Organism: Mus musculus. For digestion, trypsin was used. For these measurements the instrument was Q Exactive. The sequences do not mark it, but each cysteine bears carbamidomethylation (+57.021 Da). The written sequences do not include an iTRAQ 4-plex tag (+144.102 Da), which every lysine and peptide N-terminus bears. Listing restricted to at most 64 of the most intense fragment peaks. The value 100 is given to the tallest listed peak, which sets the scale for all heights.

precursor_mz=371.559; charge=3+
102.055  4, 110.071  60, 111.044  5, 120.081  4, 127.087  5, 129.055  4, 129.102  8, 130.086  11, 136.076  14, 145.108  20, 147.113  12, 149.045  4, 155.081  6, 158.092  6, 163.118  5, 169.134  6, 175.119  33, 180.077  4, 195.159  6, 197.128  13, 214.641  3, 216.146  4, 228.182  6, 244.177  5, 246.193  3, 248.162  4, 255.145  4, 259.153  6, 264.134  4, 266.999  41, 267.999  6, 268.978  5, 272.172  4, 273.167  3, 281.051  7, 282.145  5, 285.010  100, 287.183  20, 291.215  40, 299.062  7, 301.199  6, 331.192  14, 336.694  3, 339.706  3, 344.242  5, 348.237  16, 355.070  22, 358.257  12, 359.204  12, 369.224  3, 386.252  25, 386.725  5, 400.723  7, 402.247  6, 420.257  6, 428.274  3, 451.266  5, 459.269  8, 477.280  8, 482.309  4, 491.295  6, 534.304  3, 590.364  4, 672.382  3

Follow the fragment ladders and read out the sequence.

With m/z 371.559 and charge 3+, the precursor has a neutral mass of 1111.655 Da.

The y ladder begins at 19.018 (water plus a proton) and is read from the C-terminus:
y1 291.215: +272.197 = K(+144.10)
y2 348.237: +57.022 = G
y3 477.280: +129.043 = E
y4 590.364: +113.084 = L/I
Whole peptide (MH+) minus the last y ion: 522.30 = a stretch that the mass alone does not identify

b ions: N-terminus first, starting mass one proton (1.007):
b1 216.146: +215.139 = A with the terminal +144.10
b2 287.183: +71.037 = A
b3 386.252: +99.069 = V

Across the two ladders, b 386.252 to the complement of y 590.364: 137.05 = H

The peptide in the match is AAVHLEGK, at 1111.659 Da by calculation. Note that the steps do not separate L from I.

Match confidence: 0.99
Peak labels: imm E at 102.055, imm H at 110.071, intact tag at 145.108, b1 at 216.146, b2 at 287.183, y1 at 291.215, y2 at 348.237, a3 at 358.257, b3 at 386.252, y3-H2O at 459.269, y3 at 477.280, y4 at 590.364